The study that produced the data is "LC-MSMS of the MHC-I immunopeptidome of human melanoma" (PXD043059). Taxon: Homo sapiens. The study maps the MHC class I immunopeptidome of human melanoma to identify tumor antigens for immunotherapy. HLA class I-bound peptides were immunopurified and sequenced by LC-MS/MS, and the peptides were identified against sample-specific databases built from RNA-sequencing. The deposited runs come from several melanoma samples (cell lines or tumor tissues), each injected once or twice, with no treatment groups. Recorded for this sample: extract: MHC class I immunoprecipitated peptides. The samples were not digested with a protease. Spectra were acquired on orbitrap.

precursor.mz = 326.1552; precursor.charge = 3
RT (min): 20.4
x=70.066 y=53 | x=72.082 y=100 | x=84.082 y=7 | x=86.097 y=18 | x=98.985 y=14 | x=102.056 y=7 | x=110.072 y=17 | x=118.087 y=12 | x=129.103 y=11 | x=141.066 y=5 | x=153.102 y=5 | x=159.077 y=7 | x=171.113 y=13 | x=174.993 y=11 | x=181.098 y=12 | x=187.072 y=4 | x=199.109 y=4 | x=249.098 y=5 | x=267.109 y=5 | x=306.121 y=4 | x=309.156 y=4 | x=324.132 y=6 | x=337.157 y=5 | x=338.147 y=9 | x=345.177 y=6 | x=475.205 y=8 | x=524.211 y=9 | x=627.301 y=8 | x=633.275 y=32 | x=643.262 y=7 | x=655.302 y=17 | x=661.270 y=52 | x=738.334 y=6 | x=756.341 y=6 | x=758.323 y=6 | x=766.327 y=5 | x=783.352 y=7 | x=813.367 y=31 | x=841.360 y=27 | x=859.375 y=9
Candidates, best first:
1. GEHAEHPTV | confident, 99%
Mods: none
Molecular formula: C41H61N13O15
Calculated mass: 975.4410 Da
Bonds covered: 6 of 8
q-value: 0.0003
Source protein: Tripartite motif-containing protein 2 (TRIM2, Q9C040)
Residues: 144-152
Ions assigned: 70.07 [immonium P] | 72.08 [immonium V] | 102.06 [immonium E] | 110.07 [immonium H] | 118.09 [y1] | 159.08 [a2] | 171.11 [internal-PT-CO] | 181.10 [internal-PT-H2O] | 187.07 [b2] | 199.11 [internal-PT] | 249.10 [internal-EH-H2O] | 267.11 [internal-EH] | 306.12 [b3-H2O] | 324.13 [b3] | 338.15 [internal-EHA] | 475.21 [internal-HAEH] | 524.21 [b5] | 633.28 [a6] | 643.26 [b6-H2O] | 661.27 [b6] | 758.32 [b7] | 841.36 [b8-H2O] | 859.38 [b8]